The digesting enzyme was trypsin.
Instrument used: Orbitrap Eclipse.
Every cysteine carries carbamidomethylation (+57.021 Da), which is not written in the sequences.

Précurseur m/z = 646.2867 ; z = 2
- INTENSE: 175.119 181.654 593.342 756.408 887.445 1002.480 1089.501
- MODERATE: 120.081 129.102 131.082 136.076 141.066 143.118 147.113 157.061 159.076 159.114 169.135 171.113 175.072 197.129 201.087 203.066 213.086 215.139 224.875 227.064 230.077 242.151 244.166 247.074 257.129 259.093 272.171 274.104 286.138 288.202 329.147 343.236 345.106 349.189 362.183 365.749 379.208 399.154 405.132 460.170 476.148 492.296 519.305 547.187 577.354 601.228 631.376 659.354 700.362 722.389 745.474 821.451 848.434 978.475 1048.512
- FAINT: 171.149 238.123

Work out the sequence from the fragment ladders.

The precursor sits at m/z 646.2867 with charge 2+, so the neutral mass is 1290.559 Da.

y-ion ladder, read starting at the C-terminus, from H2O plus a proton (19.018):
y1 175.119: +156.101 = R
y3 379.208: +204.089 = a mass that would fit F + G
y4 492.296: +113.088 = L/I
y5 593.342: +101.046 = T
y6 756.408: +163.066 = Y
y7 887.445: +131.037 = M
y8 1002.480: +115.035 = D
y9 1089.501: +87.021 = S
Between the last y ion and the whole peptide (MH+): 202.07 = a mass that would fit A + M, or D + S

b series from the N-terminal end, starting value H+ (1.007):
b2 203.066: +202.059 = a mass that would fit A + M, or D + S
b4 405.132: +202.066 = a mass that would fit A + M, or D + S

These steps get as far as {202.059}SDMYTL{204.089}R, leaving the gaps open. L is written for L/I.

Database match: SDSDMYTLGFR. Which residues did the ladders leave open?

202.059 Da is SD, whose residues add up to 202.059.
204.089 Da is GF, whose residues add up to 204.090.
The peptide's calculated mass is 1290.555 Da.

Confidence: very strong
What each peak is:
mz,ion
120.081,Imm-F
136.076,Imm-Y
143.118,internal LG-CO
171.113,internal LG
175.072,a2
175.119,y1
197.129,internal TL-H2O
203.066,b2
215.139,internal TL
247.074,internal DM
362.183,y3-NH3
379.208,y3
405.132,b4
492.296,y4
593.342,y5
756.408,y6
887.445,y7
1002.480,y8
1089.501,y9